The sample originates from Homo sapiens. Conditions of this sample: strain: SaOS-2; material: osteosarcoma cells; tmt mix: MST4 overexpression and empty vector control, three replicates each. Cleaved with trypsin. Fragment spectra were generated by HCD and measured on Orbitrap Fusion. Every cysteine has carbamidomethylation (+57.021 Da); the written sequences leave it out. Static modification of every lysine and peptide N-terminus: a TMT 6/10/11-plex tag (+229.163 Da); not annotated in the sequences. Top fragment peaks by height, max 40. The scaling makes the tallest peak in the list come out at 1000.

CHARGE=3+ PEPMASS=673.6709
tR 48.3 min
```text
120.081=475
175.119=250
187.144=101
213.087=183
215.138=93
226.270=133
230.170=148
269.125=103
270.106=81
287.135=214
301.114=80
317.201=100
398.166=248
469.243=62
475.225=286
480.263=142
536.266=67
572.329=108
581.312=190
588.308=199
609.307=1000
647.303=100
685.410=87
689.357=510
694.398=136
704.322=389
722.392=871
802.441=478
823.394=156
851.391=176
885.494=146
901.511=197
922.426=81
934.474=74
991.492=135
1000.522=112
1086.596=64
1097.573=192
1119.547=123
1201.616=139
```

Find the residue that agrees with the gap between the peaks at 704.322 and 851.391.
The residue mass of phenylalanine (F) is 147.068, which matches the gap of 147.069.

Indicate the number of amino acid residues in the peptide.
15 residues.

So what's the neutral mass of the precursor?
The m/z less the proton mass (1.00728), all multiplied by 3, is 2017.991 Da.

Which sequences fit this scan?
ECQGFAPDAELHIFR (0.99)

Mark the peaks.
imm F (120.08); y(1) (175.12); tag ion (230.17); y(4) (572.33); b(3) (647.30); y(5) (685.41); b(4) (704.32); a(5) (823.39); b(5) (851.39); y(7) (885.49); b(6) (922.43); y(8) (1000.52); y(9) (1097.57)